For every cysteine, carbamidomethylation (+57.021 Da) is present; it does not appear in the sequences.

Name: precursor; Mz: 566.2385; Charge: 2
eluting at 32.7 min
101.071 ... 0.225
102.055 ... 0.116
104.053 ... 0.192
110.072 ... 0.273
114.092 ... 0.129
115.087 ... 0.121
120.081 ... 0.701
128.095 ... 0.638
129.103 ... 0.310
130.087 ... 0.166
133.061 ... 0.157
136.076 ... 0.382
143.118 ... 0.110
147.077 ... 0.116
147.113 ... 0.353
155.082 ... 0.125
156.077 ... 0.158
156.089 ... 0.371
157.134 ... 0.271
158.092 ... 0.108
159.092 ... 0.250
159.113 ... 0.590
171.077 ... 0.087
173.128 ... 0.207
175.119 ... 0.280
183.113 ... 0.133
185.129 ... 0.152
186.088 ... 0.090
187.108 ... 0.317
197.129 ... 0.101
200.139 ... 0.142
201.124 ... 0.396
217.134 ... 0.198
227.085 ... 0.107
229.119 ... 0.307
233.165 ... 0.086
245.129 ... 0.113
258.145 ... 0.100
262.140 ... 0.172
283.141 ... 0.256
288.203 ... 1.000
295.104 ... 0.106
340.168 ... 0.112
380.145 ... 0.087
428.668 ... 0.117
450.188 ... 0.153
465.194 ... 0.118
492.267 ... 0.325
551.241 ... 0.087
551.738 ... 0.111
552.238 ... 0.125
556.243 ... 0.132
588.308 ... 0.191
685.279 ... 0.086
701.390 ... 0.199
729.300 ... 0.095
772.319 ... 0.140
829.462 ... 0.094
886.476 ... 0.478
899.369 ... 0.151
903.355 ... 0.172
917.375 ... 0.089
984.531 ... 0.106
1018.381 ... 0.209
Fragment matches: [(147.11, "y1 +K"), (262.14, "y2 +D"), (556.24, "y4 +YM"), (685.28, "y5 +E"), (772.32, "y6 +S"), (903.36, "y7 +M"), (1018.38, "y8 +D"), (229.12, "b2 +ID"), (129.10, "y1-18"), (130.09, "y1-17"), (201.12, "a2"), (102.06, "imm E"), (104.05, "imm M"), (136.08, "imm Y")]
Peptide call: IDMSEYMDK (99%)
Chemical formula: C47H74N10O18S2
Theoretical neutral mass: 1130.4624 Da
Mass error: +0.0 ppm
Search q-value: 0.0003
Measured neutral mass: 1130.462 Da

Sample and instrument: The peptides come from proteins digested with trypsin. The fragmentation method was HCD, and the measurements were made on Q Exactive HF.